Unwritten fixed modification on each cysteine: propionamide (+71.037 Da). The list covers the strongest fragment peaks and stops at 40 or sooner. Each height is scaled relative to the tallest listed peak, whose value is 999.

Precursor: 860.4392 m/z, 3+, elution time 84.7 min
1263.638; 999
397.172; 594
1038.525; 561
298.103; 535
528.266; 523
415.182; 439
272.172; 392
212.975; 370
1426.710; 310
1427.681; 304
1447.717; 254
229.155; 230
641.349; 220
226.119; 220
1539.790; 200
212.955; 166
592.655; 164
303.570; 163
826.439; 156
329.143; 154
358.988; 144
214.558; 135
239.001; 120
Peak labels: internal PGA 226.119 | b3-18 298.103 | internal DNV 329.143 | b4-18 397.172 | b4 415.182 | b5 528.266 | b6 641.349 | y6 826.439 | y8 1038.525 | y11 1263.638 | y12 1426.710 | y13 1539.790
Leading candidate: (fo)-EGTVLLADNVIYPGAPDFLEYVR
ID confidence: possible, 40%
Alternative assignments: n/a

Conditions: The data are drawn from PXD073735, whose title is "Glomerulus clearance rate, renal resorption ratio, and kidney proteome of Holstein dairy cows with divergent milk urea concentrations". The sample originates from Bos taurus. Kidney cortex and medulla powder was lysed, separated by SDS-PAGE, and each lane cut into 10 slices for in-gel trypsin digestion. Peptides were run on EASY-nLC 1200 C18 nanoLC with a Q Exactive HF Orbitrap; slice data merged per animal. Conditions of this sample: strain: German Holstein; material: kidney cortex and medulla; medium: total mixed ration, 15% crude protein. Proteins were subjected to digestion with trypsin. Which instrument? Q Exactive HF.